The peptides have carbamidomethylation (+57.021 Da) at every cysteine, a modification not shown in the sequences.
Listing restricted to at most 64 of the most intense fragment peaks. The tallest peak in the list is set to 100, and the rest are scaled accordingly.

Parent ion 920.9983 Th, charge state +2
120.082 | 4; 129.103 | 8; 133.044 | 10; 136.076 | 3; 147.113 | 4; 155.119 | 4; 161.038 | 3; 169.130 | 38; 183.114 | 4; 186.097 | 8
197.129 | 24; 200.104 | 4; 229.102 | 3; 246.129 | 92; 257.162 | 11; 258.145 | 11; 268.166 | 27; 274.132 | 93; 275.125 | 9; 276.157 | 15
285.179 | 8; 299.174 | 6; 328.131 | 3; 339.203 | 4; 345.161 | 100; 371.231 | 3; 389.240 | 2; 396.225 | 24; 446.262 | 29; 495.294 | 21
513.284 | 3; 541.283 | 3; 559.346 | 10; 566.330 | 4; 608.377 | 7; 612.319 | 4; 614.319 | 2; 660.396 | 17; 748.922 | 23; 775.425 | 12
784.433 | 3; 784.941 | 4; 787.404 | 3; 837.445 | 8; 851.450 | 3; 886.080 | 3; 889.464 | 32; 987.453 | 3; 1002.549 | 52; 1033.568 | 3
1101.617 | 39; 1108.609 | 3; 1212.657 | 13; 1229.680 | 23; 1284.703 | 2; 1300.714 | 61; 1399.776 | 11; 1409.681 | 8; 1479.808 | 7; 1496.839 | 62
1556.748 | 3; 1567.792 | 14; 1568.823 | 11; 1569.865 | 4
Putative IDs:
1. CLAPVAQVLNDTIGIEK: 0.99
Mods: only the fixed ones
Chemical formula: C80H137N21O26S
Calculated mass: 1839.9764 Da
Error: +3.0 ppm
Intensity explained: 74%
Precursor neutral mass: 1839.982 Da
Residues whose order the peaks leave open: C1-L2
Ions assigned:
y1-H2O 129.103
a1 133.044
y1 147.113
int. PV 197.129
int. AQ 200.104
a2 246.129
y2-H2O 258.145
int. APV 268.166
y2 276.157
int. VAQ 299.174
int. APVA 339.203
b3 345.161
y3-H2O 371.231
y3 389.240
int. PVAQ 396.225
y4 446.262
int. PVAQV 495.294
a5 513.284
b5 541.283
y5 559.346
int. PVAQVL 608.377
b6 612.319
y6 660.396
y14²⁺ 748.922
y7 775.425
y15²⁺ 784.433
y15²⁺ isotope 784.941
y8 889.464
y9 1002.549
y10 1101.617
y11-NH3 1212.657
y11 1229.680
y12 1300.714
y13 1399.776
y14-NH3 1479.808
y14 1496.839

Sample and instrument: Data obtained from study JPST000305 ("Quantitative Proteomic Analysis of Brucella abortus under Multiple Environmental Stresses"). Sample: Brucella abortus. Sample details: strain: 104-M; material: cells. Cleaved with trypsin. Tandem mass spectra were obtained on Q Exactive.